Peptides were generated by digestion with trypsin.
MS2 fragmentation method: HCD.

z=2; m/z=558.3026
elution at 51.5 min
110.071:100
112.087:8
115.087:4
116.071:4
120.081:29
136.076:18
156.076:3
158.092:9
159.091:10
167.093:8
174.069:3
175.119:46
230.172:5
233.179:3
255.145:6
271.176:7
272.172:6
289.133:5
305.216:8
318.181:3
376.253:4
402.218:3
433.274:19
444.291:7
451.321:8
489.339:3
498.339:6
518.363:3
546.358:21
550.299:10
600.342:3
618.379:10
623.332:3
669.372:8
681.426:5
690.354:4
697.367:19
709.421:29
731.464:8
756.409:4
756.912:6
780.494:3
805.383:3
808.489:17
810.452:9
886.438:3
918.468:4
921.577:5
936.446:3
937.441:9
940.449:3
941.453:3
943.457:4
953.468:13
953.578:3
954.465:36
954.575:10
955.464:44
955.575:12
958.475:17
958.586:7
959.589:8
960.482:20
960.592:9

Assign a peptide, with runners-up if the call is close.
#1 (tmtpro)-GMGFLMR: 0.90

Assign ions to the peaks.
* 175.119 = y1
* 623.332 = y5
* 550.299 = b3
* 697.367 = b4
* 810.452 = b5
* 158.092 = y1-NH3
* 289.133 = y2-NH3
* 402.218 = y3-NH3
* 669.372 = a4
* 112.087 = Imm-R-NH3
* 120.081 = Imm-F
* 305.216 = tag ion

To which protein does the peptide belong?
Stalled ribosome sensor GCN1 (GCN1, Q92616), residues 2531 to 2537.

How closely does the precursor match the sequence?
Computed m/z 558.3049, giving -4.1 ppm error.

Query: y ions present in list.
y1 and y5.

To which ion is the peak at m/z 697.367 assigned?
Identity of m/z 697.367: b4 - the first 4 residues (GMGF), charge 1+.